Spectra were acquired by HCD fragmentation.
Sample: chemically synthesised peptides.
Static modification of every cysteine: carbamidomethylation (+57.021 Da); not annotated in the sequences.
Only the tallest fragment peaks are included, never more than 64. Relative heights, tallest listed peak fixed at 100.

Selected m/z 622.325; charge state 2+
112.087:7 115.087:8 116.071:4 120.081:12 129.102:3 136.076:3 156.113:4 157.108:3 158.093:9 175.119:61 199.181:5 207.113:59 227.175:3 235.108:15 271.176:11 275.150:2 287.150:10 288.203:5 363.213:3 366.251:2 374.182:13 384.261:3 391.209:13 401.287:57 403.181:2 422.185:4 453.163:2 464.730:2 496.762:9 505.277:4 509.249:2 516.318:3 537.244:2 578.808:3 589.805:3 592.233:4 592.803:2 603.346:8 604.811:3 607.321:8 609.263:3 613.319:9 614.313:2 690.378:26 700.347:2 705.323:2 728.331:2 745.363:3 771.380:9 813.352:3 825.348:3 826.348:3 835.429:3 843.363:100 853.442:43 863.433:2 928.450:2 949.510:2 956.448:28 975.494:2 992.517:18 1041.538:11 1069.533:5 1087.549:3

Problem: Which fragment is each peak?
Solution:
175.119  y1 +R
288.203  y2 +I
401.287  y3 +L
516.318  y4 +D
603.346  y5 +S
690.378  y6 +S
853.442  y7 +Y
505.277  y8(2+) +R
578.808  y9(2+) +F
235.108  b2 +SF
391.209  b3 +R
728.331  b6 +YSS
843.363  b7 +D
422.185  b7(2+)
956.448  b8 +L
1069.533  b9 +I
157.108  y1-H2O
158.093  y1-NH3
271.176  y2-NH3
384.261  y3-NH3
835.429  y7-H2O
992.517  y8-NH3
496.762  y8-NH3(2+)
374.182  b3-NH3
537.244  b4-NH3
825.348  b7-H2O
207.113  a2
363.213  a3
928.450  a8
1041.538  a9
613.319  prec-H2O(2+)
199.181  int LI-CO
227.175  int LI
403.181  int SSDL
453.163  int YSSD
112.087  immonium R-NH3
120.081  immonium F
136.076  immonium Y
826.348  b7-H2O M+1

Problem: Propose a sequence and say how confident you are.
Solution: SFRYSSDLIR
Match confidence: 0.99

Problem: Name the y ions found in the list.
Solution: y1, y2, y3, y4, y5, y6, y7, y8 and y9.

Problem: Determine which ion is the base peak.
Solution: mz=843.363; ion=b7; description=the first 7 residues (SFRYSSD), charge 1+

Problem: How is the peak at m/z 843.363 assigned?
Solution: m/z 843.363 = b7; the first 7 residues (SFRYSSD), charge 1+.

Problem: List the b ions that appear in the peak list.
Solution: b2, b3, b6, b7, b8 and b9.